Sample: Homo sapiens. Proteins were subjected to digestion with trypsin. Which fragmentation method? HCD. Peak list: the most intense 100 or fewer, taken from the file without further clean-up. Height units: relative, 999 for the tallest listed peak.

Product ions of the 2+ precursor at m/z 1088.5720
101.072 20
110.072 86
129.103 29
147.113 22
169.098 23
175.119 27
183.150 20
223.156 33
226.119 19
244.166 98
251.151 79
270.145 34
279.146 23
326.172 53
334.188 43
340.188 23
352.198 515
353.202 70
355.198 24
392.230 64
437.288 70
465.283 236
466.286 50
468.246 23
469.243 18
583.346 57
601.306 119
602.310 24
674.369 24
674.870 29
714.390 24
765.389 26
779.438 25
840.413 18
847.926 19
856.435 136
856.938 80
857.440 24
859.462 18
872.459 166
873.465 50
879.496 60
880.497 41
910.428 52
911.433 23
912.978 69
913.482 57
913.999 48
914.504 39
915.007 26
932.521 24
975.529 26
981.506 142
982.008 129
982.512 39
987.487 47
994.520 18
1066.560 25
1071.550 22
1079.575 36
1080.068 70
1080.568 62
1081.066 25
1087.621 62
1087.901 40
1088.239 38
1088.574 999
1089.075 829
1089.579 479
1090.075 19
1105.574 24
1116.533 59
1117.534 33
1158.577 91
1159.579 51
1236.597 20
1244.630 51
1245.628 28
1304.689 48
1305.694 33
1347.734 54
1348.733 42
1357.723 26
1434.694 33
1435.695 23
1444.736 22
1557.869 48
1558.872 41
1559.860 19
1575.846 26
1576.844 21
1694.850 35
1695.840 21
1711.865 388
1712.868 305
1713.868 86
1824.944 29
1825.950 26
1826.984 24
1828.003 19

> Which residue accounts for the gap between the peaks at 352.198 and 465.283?
The gap equals 113.085 and corresponds to leucine or isoleucine (L/I), which has a residue mass of 113.084.

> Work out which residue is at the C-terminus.
Arginine (R)

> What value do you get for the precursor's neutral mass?
Computed: 2175.129 Da. Method: (m/z − 1.00728) × 2.

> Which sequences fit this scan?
{"TIHLPEQLKEDGTLPTNNR": "almost certain, 99%"}

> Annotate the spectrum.
175.119 y1 | 601.306 y5 | 714.390 y6 | 872.459 y8 | 987.487 y9 | 1116.533 y10 | 1244.630 y11 | 1711.865 y15 | 856.435 y15^2 | 1824.944 y16 | 912.978 y16^2 | 981.506 y17^2 | 352.198 b3 | 465.283 b4 | 932.521 b8 | 1304.689 b11 | 1575.846 b14 | 1694.850 y15-17 | 847.926 y15-17^2 | 334.188 b3-18 | 1444.736 b13-18 | 437.288 a4 | 1079.575 p-18^2 | 1080.068 p-17^2 | 1088.574 p^2 | 223.156 int. IH-28 | 251.151 int. IH | 340.188 int. LPE | 468.246 int. LPEQ | 101.072 imm Q | 110.072 imm H | 353.202 b3 13C | 466.286 b4 13C | 602.310 y5 13C | 856.938 y15^2 13C | 857.440 y15^2 13C2 | 873.465 y8 13C | 913.482 y16^2 13C | 982.008 y17^2 13C | 982.512 y17^2 13C2 | 1080.568 p-17^2 13C | 1081.066 p-17^2 13C2 | 1089.075 p^2 13C | 1089.579 p^2 13C2 | 1090.075 p^2 13C3 | 1117.534 y10 13C | 1245.628 y11 13C | 1305.694 b11 13C | 1576.844 b14 13C | 1695.840 y15-17 13C | 1712.868 y15 13C | 1713.868 y15 13C2 | 1825.950 y16 13C

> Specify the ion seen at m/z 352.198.
m/z 352.198 represents b3, namely the first 3 residues (TIH), charge 1+.

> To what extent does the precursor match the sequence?
The expected m/z is 1088.5715, making the error +0.5 ppm.